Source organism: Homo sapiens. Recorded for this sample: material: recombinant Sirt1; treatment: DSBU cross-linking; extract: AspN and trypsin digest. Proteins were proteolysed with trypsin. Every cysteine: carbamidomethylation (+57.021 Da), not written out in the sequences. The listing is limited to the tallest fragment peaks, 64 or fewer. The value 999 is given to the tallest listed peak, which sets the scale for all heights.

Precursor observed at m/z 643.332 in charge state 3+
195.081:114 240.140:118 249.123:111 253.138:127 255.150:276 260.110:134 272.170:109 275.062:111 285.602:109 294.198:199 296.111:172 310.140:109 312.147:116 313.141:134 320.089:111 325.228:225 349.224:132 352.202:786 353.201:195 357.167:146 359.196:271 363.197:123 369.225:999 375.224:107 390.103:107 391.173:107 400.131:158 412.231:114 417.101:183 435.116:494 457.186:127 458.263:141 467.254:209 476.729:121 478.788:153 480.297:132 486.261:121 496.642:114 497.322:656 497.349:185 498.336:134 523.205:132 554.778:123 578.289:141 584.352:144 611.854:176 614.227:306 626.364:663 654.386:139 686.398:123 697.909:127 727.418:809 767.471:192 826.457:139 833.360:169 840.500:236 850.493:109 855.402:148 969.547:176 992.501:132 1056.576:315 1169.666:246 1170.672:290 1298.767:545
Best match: CCNPVKLSEITEKPPR
ID confidence: 0.98
PTMs: only the fixed ones | Chemical formula: C81H138N24O26S2 | Explained intensity: 53% | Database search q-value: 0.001 | From protein: NAD-dependent protein deacetylase sirtuin-1 (SIRT1, Q96EB6) | Location: 501-516 | Measured neutral mass: 1926.974 Da | Order not fixed by the main ion series: C1-N3, P4-K6, P15-R16
Fragment ions:
195.081 114 none
240.140 118 none
249.123 111 none
253.138 127 none
255.150 276 y2-NH3
260.110 134 none
272.170 109 y2
275.062 111 none
285.602 109 none
294.198 199 none
296.111 172 none
310.140 109 none
312.147 116 none
313.141 134 none
320.089 111 none
325.228 225 int(PVK)
349.224 132 none
352.202 786 y3-NH3
353.201 195 none
357.167 146 none
359.196 271 int(TEK)
363.197 123 none
369.225 999 y3
375.224 107 none
390.103 107 none
391.173 107 none
400.131 158 none
412.231 114 y7-NH3++
417.101 183 b3-H2O
435.116 494 b3
457.186 127 none
458.263 141 int(KLSE)
467.254 209 none
476.729 121 none
478.788 153 none
480.297 132 y4-NH3
486.261 121 none
496.642 114 none
497.322 656 y4
497.349 185 none
498.336 134 none
523.205 132 none
554.778 123 none
578.289 141 none
584.352 144 none
611.854 176 none
614.227 306 none
626.364 663 y5
654.386 139 int(PVKLSE)
686.398 123 none
697.909 127 none
727.418 809 y6
767.471 192 none
826.457 139 none
833.360 169 none
840.500 236 y7
850.493 109 none
855.402 148 b7-NH3
969.547 176 y8
992.501 132 none
1056.576 315 y9
1169.666 246 y10
1170.672 290 y10 13C
1298.767 545 none